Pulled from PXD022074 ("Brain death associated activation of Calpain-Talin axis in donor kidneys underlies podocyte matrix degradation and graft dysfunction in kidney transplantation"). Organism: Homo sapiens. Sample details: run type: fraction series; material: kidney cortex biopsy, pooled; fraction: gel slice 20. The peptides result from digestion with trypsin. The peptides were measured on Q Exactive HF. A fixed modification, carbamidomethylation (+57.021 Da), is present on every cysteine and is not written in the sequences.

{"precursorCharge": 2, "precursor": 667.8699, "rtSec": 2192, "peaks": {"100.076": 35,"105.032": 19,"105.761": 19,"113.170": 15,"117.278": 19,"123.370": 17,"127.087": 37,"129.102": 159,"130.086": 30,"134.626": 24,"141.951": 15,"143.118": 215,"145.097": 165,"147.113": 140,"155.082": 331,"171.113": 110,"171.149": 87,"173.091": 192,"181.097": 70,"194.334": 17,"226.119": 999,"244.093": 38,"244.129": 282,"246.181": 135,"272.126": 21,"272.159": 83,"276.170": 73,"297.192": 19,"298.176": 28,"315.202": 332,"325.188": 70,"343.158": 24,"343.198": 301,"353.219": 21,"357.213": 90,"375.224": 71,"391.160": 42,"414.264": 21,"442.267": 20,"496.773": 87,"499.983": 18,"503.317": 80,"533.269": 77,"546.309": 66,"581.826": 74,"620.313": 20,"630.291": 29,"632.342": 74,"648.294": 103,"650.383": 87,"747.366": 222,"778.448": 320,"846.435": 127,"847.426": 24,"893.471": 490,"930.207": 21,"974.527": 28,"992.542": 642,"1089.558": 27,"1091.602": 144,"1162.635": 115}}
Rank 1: ATAVVDGAFKEVK (prob. 99%)
Mods: none; Precursor mass error: +0.8 ppm; Bonds covered: 11 of 12; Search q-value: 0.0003; Protein's organism: Homo sapiens; Measured neutral mass: 1333.725 Da
Fragment annotation:
y_1-H2O 129.102
y_1-NH3 130.086
internal AV-CO 143.118
a_2 145.097
y_1 147.113
b_2-H2O 155.082
internal AV 171.113
b_2 173.091
b_3-H2O 226.119
internal DGA 244.093
b_3 244.129
y_2 246.181
internal VDG 272.126
internal TAV 272.159
internal FK 276.170
a_4 315.202
b_4-H2O 325.188
internal VDGA 343.158
b_4 343.198
y_3-H2O 357.213
y_3 375.224
internal DGAF 391.160
b_5 442.267
y_9²⁺ 496.773
y_4 503.317
y_10²⁺ 546.309
y_11²⁺ 581.826
y_12²⁺ 632.342
y_5 650.383
y_7 778.448
y_8 893.471
y_9-H2O 974.527
y_9 992.542
b_11 1089.558
y_10 1091.602
y_11 1162.635